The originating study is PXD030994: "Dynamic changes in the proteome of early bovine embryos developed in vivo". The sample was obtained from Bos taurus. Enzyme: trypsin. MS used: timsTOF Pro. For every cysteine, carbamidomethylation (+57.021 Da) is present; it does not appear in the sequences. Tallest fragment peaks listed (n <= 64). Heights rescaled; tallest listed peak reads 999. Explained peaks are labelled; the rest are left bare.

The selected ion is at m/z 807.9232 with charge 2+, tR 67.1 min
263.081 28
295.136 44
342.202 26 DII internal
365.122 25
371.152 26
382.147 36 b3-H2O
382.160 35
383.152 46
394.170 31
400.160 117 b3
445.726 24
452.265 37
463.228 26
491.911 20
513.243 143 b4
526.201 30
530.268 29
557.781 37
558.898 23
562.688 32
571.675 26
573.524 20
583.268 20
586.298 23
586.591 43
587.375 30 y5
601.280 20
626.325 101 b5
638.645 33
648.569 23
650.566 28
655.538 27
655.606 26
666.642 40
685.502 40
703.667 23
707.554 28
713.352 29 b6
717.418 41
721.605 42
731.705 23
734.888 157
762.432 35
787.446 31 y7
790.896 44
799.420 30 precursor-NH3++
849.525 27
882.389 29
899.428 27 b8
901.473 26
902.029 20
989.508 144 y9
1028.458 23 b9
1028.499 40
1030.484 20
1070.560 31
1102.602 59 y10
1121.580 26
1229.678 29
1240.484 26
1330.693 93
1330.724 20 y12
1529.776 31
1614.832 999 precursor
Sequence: FHDIISDAEIEVVK
Assignment confidence: very high
Close rivals: none found
Modifications: none | Theoretical neutral mass: 1613.8301 Da | Mass error: +1.1 ppm | Explained intensity: 52% | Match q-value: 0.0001 | Protein: Prolyl 4-hydroxylase subunit alpha-1 (P4HA1, Q1RMU3) | Species: Bos taurus | Neutral mass: 1613.832 Da | Order not fixed by the main ion series: F1-H2, I10-K14